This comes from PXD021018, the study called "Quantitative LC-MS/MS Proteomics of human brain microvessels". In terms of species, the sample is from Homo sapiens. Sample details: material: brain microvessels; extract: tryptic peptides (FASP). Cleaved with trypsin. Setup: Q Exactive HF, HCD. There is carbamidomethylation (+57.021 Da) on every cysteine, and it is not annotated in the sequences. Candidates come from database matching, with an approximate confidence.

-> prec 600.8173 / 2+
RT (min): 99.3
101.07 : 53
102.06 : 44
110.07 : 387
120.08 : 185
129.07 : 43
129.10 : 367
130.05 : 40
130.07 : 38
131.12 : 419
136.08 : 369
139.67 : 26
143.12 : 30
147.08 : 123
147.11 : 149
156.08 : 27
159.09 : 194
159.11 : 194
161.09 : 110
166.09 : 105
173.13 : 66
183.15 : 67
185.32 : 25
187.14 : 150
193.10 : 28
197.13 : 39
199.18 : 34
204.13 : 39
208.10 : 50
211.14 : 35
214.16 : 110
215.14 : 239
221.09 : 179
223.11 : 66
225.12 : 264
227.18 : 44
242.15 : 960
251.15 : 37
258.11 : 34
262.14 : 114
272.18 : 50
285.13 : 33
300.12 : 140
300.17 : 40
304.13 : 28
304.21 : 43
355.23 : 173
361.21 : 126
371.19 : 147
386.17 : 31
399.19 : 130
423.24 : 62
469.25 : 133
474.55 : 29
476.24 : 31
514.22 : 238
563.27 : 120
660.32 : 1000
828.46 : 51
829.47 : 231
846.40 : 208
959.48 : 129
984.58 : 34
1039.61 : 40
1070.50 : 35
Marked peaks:
| m/z | ion |
|---|---|
| 101.07 | Q immonium |
| 129.10 | y1-H2O |
| 147.11 | y1 |
| 159.09 | W immonium |
| 214.16 | a2 |
| 225.12 | b2-NH3 |
| 242.15 | b2 |
| 262.14 | y2 |
| 272.18 | internal LW-CO |
| 300.12 | internal PSD |
| 300.17 | internal LW |
| 355.23 | b3 |
| 361.21 | y3 |
| 399.19 | internal PSDV |
| 476.24 | y4 |
| 514.22 | internal PSDVD |
| 563.27 | y5 |
| 660.32 | y6 |
| 846.40 | y7 |
| 959.48 | y8 |
Plausible peptides:
  LQLWPSDVDK [0.99]
Matched intensity: 52%; Bond coverage: 8 of 9; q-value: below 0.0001; Protein: 2',3'-cyclic-nucleotide 3'-phosphodiesterase (CNP, P09543); Position in protein: 307-316; Protein's organism: Homo sapiens; Observed mass: 1199.620 Da; Specificity: one end was not made by the enzyme